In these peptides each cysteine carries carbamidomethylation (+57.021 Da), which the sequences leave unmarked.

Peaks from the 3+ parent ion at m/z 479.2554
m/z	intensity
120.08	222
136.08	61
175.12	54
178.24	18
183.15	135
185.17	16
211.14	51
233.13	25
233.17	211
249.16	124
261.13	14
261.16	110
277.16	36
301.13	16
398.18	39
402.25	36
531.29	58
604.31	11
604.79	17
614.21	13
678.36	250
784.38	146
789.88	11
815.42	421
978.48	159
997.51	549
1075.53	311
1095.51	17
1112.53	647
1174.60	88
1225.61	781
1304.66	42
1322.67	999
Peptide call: IPLDGRPMFFSR (confidence 0.95)
Mods: none
Formula: C66H102N18O16S
Matched intensity: 66%
Backbone bonds with an ion: 7 of 11
Organism: Trichoplusia ni
Order taken from the database: G5-R6, P7-F10
Assignments:
| m/z | ion |
|---|---|
| 175.12 | y1 |
| 784.38 | y6 |
| 997.51 | y8 |
| 1112.53 | y9 |
| 1225.61 | y10 |
| 1322.67 | y11 |
| 211.14 | b2 |
| 1174.60 | b10 |
| 1095.51 | y9-17 |
| 604.31 | y10-18(2+) |
| 604.79 | y10-17(2+) |
| 1304.66 | y11-18 |
| 183.15 | a2 |
| 120.08 | immonium F |
Likely interfering peptide: FLVPYHFEGAVR [z=3] - b2 261.16, y4 402.25, y5 531.29, y6 678.36, y7 815.42, y8 978.48, y9 1075.53

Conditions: The study's record names Spodoptera frugiperda and Trichoplusia ni. The sample: strain: High Five; material: cells; extract: tryptic peptides, high pH reversed-phase prefractionated; method: MaxQuant Andromeda peak list, HCD FTMS. Digest: trypsin. Peaks come from MaxQuant's processed lists, in which most multiply charged fragments are given as 1+.